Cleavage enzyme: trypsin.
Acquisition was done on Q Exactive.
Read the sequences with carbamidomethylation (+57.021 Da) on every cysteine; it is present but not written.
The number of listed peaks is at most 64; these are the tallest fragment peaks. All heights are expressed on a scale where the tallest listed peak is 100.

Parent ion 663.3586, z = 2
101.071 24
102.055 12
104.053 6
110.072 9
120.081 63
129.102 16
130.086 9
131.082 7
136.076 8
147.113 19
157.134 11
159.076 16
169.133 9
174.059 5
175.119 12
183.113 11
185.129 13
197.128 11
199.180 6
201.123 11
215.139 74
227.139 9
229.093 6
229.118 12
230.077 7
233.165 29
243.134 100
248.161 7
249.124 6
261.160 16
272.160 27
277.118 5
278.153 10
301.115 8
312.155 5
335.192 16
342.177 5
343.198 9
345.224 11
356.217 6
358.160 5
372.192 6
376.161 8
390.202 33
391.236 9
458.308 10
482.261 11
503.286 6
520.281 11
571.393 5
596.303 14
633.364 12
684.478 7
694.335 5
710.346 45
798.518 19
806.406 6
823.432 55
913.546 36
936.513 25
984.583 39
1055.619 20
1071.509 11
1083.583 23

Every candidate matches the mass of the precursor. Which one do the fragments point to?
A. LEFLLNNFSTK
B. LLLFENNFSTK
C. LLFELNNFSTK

It is A, LEFLLNNFSTK. Matching b and y ions: 12 for A, 6 for B and 8 for C.

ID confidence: very high
Identified fragments: 147.11 -> y1, 248.16 -> y2, 335.19 -> y3, 482.26 -> y4, 596.30 -> y5, 710.35 -> y6, 823.43 -> y7, 936.51 -> y8, 1083.58 -> y9, 243.13 -> b2, 390.20 -> b3, 503.29 -> b4, 129.10 -> y1-H2O, 130.09 -> y1-NH3, 806.41 -> y7-NH3, 372.19 -> b3-H2O, 215.14 -> a2, 229.09 -> int. NN, 233.17 -> int. FL-CO, 249.12 -> int. EF-CO, 261.16 -> int. FL, 277.12 -> int. EF, 342.18 -> int. LNN, 376.16 -> int. NNF, 102.06 -> E immonium, 120.08 -> F immonium